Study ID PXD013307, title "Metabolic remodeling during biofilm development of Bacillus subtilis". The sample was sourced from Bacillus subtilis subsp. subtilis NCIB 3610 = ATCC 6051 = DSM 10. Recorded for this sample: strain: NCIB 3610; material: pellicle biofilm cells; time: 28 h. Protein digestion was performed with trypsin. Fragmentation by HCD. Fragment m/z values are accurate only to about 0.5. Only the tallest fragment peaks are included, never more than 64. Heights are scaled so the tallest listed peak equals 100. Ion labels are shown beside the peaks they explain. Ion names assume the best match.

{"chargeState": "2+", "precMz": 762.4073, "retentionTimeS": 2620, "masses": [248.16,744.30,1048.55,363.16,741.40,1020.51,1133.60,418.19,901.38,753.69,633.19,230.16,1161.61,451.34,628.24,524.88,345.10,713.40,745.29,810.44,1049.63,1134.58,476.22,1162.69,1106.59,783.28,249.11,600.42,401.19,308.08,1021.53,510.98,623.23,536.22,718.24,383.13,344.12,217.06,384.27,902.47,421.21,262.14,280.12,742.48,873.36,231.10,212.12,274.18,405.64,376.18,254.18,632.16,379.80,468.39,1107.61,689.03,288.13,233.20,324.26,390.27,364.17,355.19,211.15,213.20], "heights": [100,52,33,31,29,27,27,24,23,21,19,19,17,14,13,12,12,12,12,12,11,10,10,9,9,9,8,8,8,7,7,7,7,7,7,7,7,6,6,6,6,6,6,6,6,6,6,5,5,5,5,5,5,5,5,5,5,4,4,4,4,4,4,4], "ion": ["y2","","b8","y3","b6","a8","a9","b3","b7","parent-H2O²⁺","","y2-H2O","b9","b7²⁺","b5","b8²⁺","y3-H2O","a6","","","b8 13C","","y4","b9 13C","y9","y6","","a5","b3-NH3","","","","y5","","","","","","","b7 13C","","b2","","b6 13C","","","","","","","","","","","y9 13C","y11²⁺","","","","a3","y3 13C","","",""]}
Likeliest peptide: FNRPIIC[+57.0215]FIDTK
Confidence: 99%
Other candidates: none
Modified residues: carbamidomethylation on C7 | Chemical formula: C70H110N18O18S | Monoisotopic mass: 1522.7966 Da | Precursor mass error: +2.2 ppm | Explained intensity: 66% | Bond coverage: 9 of 11 | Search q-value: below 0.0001 | Source protein: Acetyl-coenzyme A carboxylase carboxyl transferase subunit alpha (accA, O34847) | Protein positions: 149-160 | Protein's organism: Bacillus subtilis | Residues whose order the peaks leave open: P4-I5, T11-K12